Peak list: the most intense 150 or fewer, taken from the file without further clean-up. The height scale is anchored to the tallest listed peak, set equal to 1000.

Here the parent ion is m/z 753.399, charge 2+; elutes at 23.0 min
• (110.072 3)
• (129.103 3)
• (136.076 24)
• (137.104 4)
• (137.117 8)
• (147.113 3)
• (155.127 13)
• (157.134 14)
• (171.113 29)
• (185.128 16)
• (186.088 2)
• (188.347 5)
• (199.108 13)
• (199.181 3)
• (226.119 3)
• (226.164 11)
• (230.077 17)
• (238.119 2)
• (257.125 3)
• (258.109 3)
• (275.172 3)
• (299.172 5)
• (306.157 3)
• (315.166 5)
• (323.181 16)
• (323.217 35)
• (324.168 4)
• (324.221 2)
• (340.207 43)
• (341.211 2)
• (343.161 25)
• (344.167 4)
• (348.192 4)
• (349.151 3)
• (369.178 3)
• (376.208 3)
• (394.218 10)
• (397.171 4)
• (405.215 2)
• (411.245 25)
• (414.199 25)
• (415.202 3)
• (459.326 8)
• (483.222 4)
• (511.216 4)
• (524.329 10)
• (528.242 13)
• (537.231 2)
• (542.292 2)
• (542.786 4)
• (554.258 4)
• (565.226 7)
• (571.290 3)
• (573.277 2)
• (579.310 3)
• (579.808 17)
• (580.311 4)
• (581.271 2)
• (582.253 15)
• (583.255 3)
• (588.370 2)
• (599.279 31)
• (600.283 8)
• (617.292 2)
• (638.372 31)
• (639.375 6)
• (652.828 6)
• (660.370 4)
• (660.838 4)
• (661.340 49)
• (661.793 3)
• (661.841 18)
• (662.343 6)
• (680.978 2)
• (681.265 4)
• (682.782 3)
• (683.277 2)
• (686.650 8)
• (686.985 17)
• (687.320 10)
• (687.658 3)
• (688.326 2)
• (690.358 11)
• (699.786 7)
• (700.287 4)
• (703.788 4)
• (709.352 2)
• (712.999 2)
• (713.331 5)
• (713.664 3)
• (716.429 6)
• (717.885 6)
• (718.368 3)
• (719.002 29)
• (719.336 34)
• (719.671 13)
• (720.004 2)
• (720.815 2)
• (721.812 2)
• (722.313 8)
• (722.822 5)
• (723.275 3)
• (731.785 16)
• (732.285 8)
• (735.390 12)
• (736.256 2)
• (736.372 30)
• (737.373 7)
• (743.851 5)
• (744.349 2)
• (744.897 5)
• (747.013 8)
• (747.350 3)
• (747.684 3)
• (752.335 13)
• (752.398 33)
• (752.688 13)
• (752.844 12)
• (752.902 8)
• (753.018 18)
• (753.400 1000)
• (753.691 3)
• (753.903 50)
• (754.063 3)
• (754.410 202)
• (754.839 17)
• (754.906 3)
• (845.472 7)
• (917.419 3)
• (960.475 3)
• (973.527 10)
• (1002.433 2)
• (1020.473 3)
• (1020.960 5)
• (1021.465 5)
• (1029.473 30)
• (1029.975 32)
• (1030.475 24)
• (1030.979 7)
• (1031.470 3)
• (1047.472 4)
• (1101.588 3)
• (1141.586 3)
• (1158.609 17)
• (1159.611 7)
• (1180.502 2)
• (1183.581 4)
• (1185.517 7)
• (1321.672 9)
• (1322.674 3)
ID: ALYGQQEQEK[Label:13C(6)15N(2)]PAK[Label:13C(6)15N(2)] (confident, 99%)
PTMs: a heavy SILAC label on K10 and a heavy SILAC label on K13
Theoretical neutral mass: 1504.7857 Da
Intensity explained: 54%
Protein's organism: Drosophila melanogaster
Neutral mass: 1504.783 Da
Matched peaks: {"753.400": "parent++", "753.903": "parent++ isotope", "323.217": "y3", "1029.473": "b9-H2O", "1030.475": "b9-H2O isotope", "136.076": "imm Y", "1158.609": "y10", "579.808": "y10++", "185.128": "b2", "157.134": "a2", "155.127": "y1", "226.164": "y2", "973.527": "y8", "394.218": "int. QEK[Label:13C(6)15N(2)]", "1321.672": "y11", "459.326": "y4", "137.117": "y1-H2O", "845.472": "y7", "1159.611": "y10 isotope", "717.885": "y12++", "716.429": "y6", "652.828": "y11-NH3++", "580.311": "y10++ isotope", "1047.472": "b9", "348.192": "b3", "542.786": "y9-NH3++", "1183.581": "b10", "1322.674": "y11 isotope", "571.290": "y10-NH3++", "1101.588": "y9", "349.151": "int. YGQ", "1141.586": "y10-NH3", "1031.470": "b9-H2O 2nd isotope", "376.208": "int. QEK[Label:13C(6)15N(2)]-H2O", "588.370": "y5", "542.292": "y9-H2O++", "324.221": "y3 isotope", "405.215": "b4"}

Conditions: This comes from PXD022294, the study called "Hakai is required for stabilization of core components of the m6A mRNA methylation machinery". The sample originates from Drosophila melanogaster. Sample conditions: strain: S2R+; material: cells; silac mix: Hakai knockdown (heavy) vs lacZ control knockdown (light), forward. The digestion used trypsin. MS/MS on Q Exactive Plus, fragmentation by HCD.